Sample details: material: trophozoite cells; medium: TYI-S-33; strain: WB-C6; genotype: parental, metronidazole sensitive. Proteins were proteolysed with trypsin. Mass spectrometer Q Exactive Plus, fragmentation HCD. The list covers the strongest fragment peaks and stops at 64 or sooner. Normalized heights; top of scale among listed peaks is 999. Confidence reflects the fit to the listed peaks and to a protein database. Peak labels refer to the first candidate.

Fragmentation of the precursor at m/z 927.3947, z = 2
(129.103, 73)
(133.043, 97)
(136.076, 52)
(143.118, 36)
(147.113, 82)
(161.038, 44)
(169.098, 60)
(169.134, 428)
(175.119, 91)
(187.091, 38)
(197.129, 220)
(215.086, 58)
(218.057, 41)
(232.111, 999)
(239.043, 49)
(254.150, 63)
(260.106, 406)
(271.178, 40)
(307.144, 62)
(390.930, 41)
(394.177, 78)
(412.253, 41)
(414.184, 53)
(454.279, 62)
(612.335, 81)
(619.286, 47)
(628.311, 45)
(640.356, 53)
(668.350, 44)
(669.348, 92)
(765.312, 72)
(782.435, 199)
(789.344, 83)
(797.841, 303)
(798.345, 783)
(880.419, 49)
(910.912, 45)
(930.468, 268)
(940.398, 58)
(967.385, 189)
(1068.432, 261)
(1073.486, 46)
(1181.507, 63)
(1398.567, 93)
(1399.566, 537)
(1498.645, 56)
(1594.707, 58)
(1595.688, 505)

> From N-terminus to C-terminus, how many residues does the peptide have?
Number of residues: 16.

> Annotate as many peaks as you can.
129.103 is y1-18, 133.043 is a1, 147.113 is y1, 232.111 is a2, 254.150 is int PVG, 260.106 is b2, 307.144 is y2, 394.177 is y3, 414.184 is int PVGC[Carbamidomethyl], 628.311 is int PVGC[Carbamidomethyl]LT, 765.312 is y6, 789.344 is y14-17^2, 797.841 is y14^2, 967.385 is y8, 1068.432 is y9, 1181.507 is y10, 1398.567 is y12, 1594.707 is y14

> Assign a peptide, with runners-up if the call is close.
C[Carbamidomethyl]VPVGC[Carbamidomethyl]LTSDNQESC[Carbamidomethyl]K
Estimated confidence: 99%

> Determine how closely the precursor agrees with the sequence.
The deviation from the calculated m/z of 927.3950 is -0.3 ppm.

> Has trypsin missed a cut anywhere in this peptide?
No.

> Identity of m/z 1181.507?
That's y10 at m/z 1181.507, in other words the last 10 residues (LTSDNQESCK), charge 1+.